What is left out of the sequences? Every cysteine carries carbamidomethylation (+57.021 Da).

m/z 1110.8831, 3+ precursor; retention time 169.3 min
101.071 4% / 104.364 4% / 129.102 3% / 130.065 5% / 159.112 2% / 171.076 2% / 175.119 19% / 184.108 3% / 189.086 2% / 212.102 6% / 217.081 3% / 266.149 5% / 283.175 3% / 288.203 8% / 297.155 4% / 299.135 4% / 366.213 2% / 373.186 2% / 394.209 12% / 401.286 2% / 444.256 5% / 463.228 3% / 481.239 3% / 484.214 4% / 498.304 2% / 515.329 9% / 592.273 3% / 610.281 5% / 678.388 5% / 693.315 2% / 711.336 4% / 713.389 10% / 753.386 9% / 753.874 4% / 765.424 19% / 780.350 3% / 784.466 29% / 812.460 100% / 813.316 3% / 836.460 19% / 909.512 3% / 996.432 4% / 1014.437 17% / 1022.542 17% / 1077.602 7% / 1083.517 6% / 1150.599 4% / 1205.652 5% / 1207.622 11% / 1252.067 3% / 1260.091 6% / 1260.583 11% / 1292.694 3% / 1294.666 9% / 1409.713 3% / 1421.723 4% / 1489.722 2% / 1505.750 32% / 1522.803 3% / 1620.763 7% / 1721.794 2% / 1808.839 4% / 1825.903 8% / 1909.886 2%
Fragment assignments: 175.119: y1+, 288.203: y2+, 401.286: y3+, 515.329: y4+, 678.388: y5+, 765.424: y6+, 836.460: y7+, 1022.542: y8+, 1150.599: y9+, 1207.622: y10+, 1294.666: y11+, 1505.750: y13+, 753.386: y13++, 1620.763: y14+, 1808.839: y16+, 1909.886: y17+, 1260.091: y23++, 444.256: b4+, 713.389: b7+, 812.460: b8+, 909.512: b9+, 1077.602: b11+, 1205.652: b12+, 1292.694: b13+, 1421.723: b14+, 1522.803: b15+, 1825.903: b18+, 498.304: y4-NH3+, 159.112: a2+, 784.466: a8+, 171.076: int(TS-H2O), 184.108: int(PN-CO), 189.086: int(TS), 212.102: int(PN), 217.081: int(SE), 266.149: int(PPA), 297.155: int(PAQ), 299.135: int(PNS), 394.209: int(PPAQ), 481.239: int(PPAQS), 484.214: int(PNSGQ), 610.281: int(PPAQSE), 101.071: imm(Q), 1260.583: y23++ isotope
Assignment: SVTRPTAVPPAQSETSTDPNSGQWASYNIIR (98%)
Modified residues: none | Formula: C143H224N42O50 | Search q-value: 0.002 | Source protein: Ribonucleoside-diphosphate reductase (L490_4198, A0ABR4RHX3) | Residues: 7-37 | Organism: Bordetella bronchiseptica | Precursor neutral mass: 3329.627 Da | Peptide ends: one end was not made by the enzyme | Order not shown by the fragments: S1-R4, P5-A7, P10-A11, S16-T17, P19-N20

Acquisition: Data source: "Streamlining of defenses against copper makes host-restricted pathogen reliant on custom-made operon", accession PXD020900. Material from Bordetella bronchiseptica was analysed. The sample: material: cells; medium: Stainer-Scholte medium. The proteins had been digested by trypsin. Instrument used: Q Exactive.